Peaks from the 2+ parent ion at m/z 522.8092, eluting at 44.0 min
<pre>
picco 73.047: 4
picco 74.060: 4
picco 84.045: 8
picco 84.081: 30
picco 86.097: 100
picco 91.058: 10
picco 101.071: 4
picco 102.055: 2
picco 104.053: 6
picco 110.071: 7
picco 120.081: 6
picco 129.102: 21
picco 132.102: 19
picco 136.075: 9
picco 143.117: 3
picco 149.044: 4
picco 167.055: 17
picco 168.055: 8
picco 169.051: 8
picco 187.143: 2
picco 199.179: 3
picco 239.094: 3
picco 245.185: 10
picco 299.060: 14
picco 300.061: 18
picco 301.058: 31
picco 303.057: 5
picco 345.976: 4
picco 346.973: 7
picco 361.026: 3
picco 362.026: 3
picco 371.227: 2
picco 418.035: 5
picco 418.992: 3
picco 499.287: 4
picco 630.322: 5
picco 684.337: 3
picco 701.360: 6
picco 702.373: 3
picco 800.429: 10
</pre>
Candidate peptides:
#1 KEIQMAVLL (confidence 99%)
Modifications: none
Theoretical neutral mass: 1043.6049 Da
Share of listed intensity explained: 51%
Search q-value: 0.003
Taxon: Homo sapiens
Order not fixed by the main ion series: K1-I3
Fragment matches: {"y(1) +L": 132.102, "y(2) +L": 245.185, "b(3) +KEI": 371.227, "b(4) +Q": 499.287, "b(5) +M": 630.322, "b(6) +A": 701.360, "b(7) +V": 800.429, "b(6)-NH3": 684.337, "immonium E-H2O": 84.045, "immonium K-NH3": 84.081, "immonium L/I": 86.097, "immonium Q": 101.071, "immonium E": 102.055, "immonium M": 104.053}

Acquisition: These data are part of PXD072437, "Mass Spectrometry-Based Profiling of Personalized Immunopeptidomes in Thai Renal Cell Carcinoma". Organism: Homo sapiens. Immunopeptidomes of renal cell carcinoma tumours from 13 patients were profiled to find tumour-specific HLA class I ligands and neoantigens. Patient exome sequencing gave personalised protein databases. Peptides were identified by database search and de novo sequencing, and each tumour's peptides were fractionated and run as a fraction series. Sample conditions: material: kidney tumour tissue; clinical group: renal cell carcinoma; extract: HLA class I immunopeptides (W6/32 immunoprecipitation); fraction: 7. Protease digestion: not performed. MS/MS acquired on Q Exactive HF.